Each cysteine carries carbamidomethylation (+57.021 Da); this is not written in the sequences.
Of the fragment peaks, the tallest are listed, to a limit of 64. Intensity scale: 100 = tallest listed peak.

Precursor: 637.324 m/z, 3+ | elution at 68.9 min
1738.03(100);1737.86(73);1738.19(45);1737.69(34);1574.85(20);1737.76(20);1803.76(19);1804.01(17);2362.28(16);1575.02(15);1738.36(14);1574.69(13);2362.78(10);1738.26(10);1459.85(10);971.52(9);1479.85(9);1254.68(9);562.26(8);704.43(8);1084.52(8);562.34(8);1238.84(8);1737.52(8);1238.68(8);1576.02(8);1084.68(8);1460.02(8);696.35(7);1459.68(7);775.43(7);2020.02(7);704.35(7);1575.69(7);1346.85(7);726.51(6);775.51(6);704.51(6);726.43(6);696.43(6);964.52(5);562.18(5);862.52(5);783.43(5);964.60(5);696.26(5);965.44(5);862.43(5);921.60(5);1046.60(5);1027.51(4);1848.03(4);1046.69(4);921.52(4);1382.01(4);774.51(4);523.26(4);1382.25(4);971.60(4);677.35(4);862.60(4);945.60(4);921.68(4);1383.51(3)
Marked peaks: y6 at 704.43; y7 +A at 775.43; y8 +S at 862.52; y12 at 1346.85; y13 +L at 1459.85; y14 +D at 1574.85; y15 +Y at 1738.03; b14^2+ at 774.51
Possible identities:
  ATYDLKPQMSAVEITDK (50%)
Observed mass: 1908.950 Da

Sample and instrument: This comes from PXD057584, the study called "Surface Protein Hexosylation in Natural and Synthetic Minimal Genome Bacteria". Organisms in this study: Mycoplasmoides genitalium G37 and Mycoplasma mycoides subsp. capri str. GM12. Stationary-phase cells grown in SP4 with maltose, PBS-washed, osmotically lysed, membranes pelleted at 36,000 x g; Rapigest, reduction/alkylation, trypsin/Lys-C digest, C18 cleanup; nanoLC C18 on Orbitrap Velos Pro, top-18 CID DDA. Recorded for this sample: strain: JCVI-Syn3A; material: membrane-enriched cell fraction; genotype: synthetic minimal genome; medium: SP4 medium with 3 mg/mL maltose; time: stationary phase; extract: trypsin/Lys-C digest, C18 cleanup. The protease used was trypsin. Instrument used: LTQ Orbitrap Velos Pro. Low-resolution MS/MS; allow 0.5 m/z on fragment masses.